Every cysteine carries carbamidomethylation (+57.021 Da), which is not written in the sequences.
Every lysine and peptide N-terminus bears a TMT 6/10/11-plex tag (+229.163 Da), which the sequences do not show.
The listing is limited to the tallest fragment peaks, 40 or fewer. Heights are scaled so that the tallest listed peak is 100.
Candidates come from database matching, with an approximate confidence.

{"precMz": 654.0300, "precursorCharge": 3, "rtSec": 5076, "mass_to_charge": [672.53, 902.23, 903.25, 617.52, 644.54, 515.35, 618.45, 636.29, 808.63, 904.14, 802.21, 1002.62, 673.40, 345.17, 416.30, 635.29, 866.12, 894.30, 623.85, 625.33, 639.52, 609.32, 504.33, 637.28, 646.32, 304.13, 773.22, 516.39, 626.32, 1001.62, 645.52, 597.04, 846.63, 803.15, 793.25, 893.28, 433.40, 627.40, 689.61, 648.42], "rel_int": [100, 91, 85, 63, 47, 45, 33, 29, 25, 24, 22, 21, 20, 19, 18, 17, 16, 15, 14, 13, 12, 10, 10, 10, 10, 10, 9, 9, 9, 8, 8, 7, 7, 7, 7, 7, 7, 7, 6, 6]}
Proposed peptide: DAVSSLIAGYDLAGK and a sodium ion in place of a proton (+21.982 Da), position not fixed by the fragments [0.90]
Protein's organism: Synechococcus elongatus
Precursor neutral mass: 1959.068 Da
Assignments: 345.17 b1, 416.30 b2, 433.40 y2, 504.33 y3, 515.35 b3, 516.39 b3 isotope, 617.52 y4, 618.45 y4 isotope, 636.29 y10^2, 672.53 b11^2, 773.22 y13^2, 793.25 b14^2, 808.63 y14^2

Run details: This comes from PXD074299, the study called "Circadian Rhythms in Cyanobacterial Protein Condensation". The sample was obtained from Synechococcus elongatus PCC 7942 = FACHB-805. Conditions of this sample: strain: PCC 7942; time: dawn; extract: soluble supernatant fraction. The digest was prepared with trypsin. The instrument was Orbitrap Fusion Lumos, and the fragmentation method was CID. MS2 resolution: low (0.5 m/z tolerance).